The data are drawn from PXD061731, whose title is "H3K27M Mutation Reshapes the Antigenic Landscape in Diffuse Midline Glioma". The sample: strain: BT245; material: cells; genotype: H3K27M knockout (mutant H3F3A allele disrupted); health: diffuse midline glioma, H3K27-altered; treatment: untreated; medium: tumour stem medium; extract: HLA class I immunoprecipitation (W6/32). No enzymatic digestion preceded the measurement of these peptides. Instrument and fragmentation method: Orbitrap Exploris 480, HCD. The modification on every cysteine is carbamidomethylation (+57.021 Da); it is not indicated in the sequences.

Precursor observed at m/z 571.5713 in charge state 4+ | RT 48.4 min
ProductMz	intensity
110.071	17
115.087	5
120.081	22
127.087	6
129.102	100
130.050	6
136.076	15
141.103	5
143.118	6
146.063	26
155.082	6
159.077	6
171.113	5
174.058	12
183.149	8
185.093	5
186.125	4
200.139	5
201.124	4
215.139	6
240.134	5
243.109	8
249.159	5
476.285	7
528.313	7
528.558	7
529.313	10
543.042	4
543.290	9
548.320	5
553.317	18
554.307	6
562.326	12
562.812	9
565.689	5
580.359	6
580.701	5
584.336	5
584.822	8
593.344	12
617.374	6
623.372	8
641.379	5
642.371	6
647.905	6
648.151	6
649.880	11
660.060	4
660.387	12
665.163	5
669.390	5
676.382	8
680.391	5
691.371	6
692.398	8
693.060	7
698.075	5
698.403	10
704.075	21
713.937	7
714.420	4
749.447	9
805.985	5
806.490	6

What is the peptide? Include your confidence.
[Acetyl]-MNQEKLAKLQAQVRIGGKGTA
Certainty: almost certain

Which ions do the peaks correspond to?
146.063 = a1, 174.058 = b1, 476.285 = y14+++, 529.313 = y11++, 580.359 = y17+++, 584.336 = y12-H2O++, 584.822 = y12-NH3++, 593.344 = y12++, 623.372 = y18+++, 641.379 = y13-NH3++, 649.880 = y13++, 698.403 = b19+++, 704.075 = y20+++, 713.937 = y14++, 749.447 = y15++, 805.985 = y16++, 806.490 = y16++ iso1